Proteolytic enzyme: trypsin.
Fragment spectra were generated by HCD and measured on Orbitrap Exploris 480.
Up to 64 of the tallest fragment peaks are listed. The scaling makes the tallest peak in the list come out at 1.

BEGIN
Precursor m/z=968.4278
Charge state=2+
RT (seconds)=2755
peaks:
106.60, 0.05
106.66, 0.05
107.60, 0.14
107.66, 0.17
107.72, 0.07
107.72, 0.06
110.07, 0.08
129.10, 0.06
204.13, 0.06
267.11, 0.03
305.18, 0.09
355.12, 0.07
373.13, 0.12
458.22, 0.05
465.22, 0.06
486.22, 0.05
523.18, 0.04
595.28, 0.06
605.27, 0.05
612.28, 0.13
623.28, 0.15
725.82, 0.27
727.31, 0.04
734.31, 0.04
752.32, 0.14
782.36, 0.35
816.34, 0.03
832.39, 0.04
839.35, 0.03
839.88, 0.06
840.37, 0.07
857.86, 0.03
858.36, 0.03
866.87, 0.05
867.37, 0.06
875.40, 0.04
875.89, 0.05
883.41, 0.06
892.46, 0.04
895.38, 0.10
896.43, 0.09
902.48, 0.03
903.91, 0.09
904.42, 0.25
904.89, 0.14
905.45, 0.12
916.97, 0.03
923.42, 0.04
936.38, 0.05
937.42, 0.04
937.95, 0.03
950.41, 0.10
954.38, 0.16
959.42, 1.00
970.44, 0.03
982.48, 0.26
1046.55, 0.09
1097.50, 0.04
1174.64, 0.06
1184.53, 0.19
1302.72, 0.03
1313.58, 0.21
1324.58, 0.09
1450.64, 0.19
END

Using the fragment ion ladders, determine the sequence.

The 2+ precursor ion, m/z 968.4278, has neutral mass 1934.841 Da.

y ions, from the C-terminus, starting at water plus a proton (19.018):
y2 204.13: +185.11 = a gap consistent with G + K
y3 305.18: +101.05 = T
y4 465.22: +160.04 = C(+57.02)
y5 612.28: +147.06 = F
y6 727.31: +115.03 = D
y7 883.41: +156.10 = R
y8 982.48: +99.07 = V
y9 1097.50: +115.02 = D
y10 1184.53: +87.03 = S
y11 1313.58: +129.05 = E
y12 1450.64: +137.06 = H
Going from the last y ion to the whole peptide (MH+): 485.21 = an unread stretch

The b series goes from the N-terminus, and its starting value is a proton (1.007):
b(n) 373.13: +372.12 = an unread stretch
b(n) 486.22: +113.09 = L/I
b(n) 623.28: +137.06 = H
b(n) 752.32: +129.04 = E
b(n) 839.35: +87.03 = S
b(n) 954.38: +115.03 = D
b(n) 1324.58: +370.20 = an unread stretch

Reading, N- to C-terminus: [372.12 Da]LHESDVRDFC[Carbamidomethyl]T[185.11 Da] (unresolved stretches are given as masses). L stands for leucine or isoleucine, which have the same mass.

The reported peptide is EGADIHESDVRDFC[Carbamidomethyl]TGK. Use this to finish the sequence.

372.12 Da is EGAD, whose residues add up to 372.128.
185.11 Da is GK, whose residues add up to 185.116.
Calculated mass 1934.843 Da; observed 1934.841 Da.

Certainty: 99%
Assigned peaks: [(110.07, "Imm-H"), (129.10, "y1-H2O+"), (204.13, "y2+"), (267.11, "int(HE)"), (305.18, "y3+"), (355.12, "b4-H2O+"), (373.13, "b4+"), (458.22, "a5+"), (465.22, "y4+"), (486.22, "b5+"), (595.28, "a6+"), (612.28, "y5+"), (623.28, "b6+"), (725.82, "y12++"), (727.31, "y6+"), (734.31, "b7-H2O+"), (752.32, "b7+"), (782.36, "y13++"), (816.34, "b14++"), (839.35, "b8+"), (839.88, "y14++"), (857.86, "b15-H2O++"), (858.36, "b15-NH3++"), (866.87, "b15++"), (867.37, "b15++ isotope"), (875.40, "y15++"), (883.41, "y7+"), (895.38, "b16++"), (903.91, "y16++"), (954.38, "b9+"), (959.42, "prec-H2O++"), (982.48, "y8+"), (1097.50, "y9+"), (1184.53, "y10+"), (1313.58, "y11+"), (1324.58, "b12+"), (1450.64, "y12+")]